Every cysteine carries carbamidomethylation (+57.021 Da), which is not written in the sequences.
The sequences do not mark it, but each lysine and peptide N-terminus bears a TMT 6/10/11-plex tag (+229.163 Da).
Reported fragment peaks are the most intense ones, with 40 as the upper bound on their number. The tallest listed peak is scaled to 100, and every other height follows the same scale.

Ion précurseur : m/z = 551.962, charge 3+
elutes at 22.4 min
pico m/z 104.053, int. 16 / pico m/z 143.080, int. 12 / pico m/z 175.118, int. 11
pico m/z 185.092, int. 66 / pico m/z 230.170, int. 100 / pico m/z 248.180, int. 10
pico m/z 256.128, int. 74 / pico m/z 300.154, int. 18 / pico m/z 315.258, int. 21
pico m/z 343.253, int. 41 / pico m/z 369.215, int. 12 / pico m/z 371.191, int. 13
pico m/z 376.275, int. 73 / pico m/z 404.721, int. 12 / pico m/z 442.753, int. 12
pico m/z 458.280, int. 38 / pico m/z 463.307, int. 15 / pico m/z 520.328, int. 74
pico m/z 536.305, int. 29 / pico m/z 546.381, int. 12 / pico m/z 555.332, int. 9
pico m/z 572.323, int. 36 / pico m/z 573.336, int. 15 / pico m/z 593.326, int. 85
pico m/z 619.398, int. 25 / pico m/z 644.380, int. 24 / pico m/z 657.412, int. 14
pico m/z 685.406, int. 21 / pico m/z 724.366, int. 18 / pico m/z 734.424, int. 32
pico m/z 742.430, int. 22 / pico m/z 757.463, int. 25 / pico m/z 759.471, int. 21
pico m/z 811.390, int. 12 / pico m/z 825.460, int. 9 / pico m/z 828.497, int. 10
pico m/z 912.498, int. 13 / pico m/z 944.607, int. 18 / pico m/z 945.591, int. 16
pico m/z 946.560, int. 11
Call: LN(+0.98)GGLGTSMGCK, confident
Explained intensity: 49%; Bonds covered: 9 of 11; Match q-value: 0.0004; Precursor neutral mass: 1652.864 Da
Fragment assignments:
| m/z | ion |
|---|---|
| 376.275 | y1+ |
| 536.305 | y2+ |
| 593.326 | y3+ |
| 724.366 | y4+ |
| 343.253 | b1+ |
| 458.280 | b2+ |
| 572.323 | b4+ |
| 685.406 | b5+ |
| 742.430 | b6+ |
| 825.460 | b7-H2O+ |
| 912.498 | b8-H2O+ |
| 315.258 | a1+ |
| 657.412 | a5+ |
| 104.053 | M immonium |
| 230.170 | cleaved tag |

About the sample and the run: Taxon: Gallus gallus. Recorded for this sample: strain: specific-pathogen-free chicken; material: bursa of Fabricius; fraction: 5. enzyme=trypsin. Mass spectrometer: Q Exactive Plus. Fragmentation method: HCD.